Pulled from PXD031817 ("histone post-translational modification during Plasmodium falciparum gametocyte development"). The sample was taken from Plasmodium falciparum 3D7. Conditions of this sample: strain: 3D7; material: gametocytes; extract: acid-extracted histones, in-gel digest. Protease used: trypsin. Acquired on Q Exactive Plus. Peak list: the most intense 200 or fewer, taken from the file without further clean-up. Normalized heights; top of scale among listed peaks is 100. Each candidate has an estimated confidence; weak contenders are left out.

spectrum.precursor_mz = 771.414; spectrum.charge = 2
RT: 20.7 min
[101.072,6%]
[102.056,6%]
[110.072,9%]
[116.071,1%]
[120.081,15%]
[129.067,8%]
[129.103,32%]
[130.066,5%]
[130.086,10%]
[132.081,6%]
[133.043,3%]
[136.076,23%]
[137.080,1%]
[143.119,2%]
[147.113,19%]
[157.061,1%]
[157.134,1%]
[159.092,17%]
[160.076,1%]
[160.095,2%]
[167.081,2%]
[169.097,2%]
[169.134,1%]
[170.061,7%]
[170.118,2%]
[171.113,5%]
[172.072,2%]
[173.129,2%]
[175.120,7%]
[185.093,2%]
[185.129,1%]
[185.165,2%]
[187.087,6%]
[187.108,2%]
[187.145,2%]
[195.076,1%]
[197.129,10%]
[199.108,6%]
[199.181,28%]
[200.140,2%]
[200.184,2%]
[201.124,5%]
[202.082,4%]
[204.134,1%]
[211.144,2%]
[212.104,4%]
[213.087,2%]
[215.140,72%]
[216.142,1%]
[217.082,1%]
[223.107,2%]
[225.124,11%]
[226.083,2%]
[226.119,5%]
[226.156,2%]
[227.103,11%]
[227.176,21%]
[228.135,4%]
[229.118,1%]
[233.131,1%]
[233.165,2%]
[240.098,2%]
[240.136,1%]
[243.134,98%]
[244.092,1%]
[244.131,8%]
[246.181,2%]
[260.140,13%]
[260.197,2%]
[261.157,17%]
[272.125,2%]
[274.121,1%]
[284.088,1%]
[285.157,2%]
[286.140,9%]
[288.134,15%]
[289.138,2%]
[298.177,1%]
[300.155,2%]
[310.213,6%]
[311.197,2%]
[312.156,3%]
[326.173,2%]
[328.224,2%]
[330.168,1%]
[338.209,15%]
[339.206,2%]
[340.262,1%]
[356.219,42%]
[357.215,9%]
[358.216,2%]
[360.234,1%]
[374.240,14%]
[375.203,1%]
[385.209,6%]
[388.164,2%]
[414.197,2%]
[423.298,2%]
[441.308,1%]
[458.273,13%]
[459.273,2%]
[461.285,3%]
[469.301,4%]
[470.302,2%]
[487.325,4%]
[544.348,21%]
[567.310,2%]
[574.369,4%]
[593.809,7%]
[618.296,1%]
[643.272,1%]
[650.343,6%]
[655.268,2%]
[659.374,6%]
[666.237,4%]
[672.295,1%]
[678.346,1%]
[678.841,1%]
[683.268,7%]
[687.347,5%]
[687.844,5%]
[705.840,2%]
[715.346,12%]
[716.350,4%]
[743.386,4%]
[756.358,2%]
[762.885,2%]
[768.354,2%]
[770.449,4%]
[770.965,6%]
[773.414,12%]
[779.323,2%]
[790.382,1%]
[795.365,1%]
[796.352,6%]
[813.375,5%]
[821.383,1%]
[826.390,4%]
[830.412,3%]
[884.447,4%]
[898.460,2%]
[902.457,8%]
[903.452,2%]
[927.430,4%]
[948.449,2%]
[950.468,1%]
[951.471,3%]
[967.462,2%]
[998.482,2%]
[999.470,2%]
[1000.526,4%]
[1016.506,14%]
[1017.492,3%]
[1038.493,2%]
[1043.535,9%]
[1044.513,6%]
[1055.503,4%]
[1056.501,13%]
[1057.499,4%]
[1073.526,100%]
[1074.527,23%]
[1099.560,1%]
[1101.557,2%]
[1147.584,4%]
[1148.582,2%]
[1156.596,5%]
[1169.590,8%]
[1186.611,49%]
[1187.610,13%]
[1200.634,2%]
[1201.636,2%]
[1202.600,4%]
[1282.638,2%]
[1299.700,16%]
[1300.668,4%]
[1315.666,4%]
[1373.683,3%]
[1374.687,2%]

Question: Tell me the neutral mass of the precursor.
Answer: 1540.813 Da, which is the difference m/z − 1.00728 multiplied by 2.

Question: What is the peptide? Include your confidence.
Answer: EIIIGNENDGLLNK
Est. probability: 99%
Next best: none found

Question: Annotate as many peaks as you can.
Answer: [(147.113, "y1"), (261.157, "y2"), (374.240, "y3"), (487.325, "y4"), (544.348, "y5"), (659.374, "y6"), (773.414, "y7"), (902.457, "y8"), (1016.506, "y9"), (1073.526, "y10"), (1186.611, "y11"), (593.809, "y11++"), (1299.700, "y12"), (243.134, "b2"), (356.219, "b3"), (469.301, "b4"), (998.482, "b9"), (1055.503, "b10"), (129.103, "y1-H2O"), (130.086, "y1-NH3"), (244.131, "y2-NH3"), (357.215, "y3-NH3"), (884.447, "y8-H2O"), (999.470, "y9-NH3"), (1056.501, "y10-NH3"), (1169.590, "y11-NH3"), (225.124, "b2-H2O"), (338.209, "b3-H2O"), (102.056, "a1"), (215.140, "a2"), (328.224, "a3"), (441.308, "a4"), (143.119, "IG-CO internal"), (171.113, "IG internal"), (172.072, "GN internal"), (199.181, "II-CO internal"), (200.140, "LN-CO internal"), (226.083, "NE-H2O internal"), (227.176, "II internal"), (228.135, "LN internal"), (244.092, "NE internal"), (285.157, "IGN internal"), (286.140, "DGL internal"), (340.262, "III internal"), (414.197, "IGNE internal"), (200.184, "II-CO internal isotope"), (216.142, "a2 isotope"), (358.216, "y3-NH3 isotope"), (470.302, "b4 isotope"), (1057.499, "y10-NH3 isotope"), (1074.527, "y10 isotope"), (1187.610, "y11 isotope")]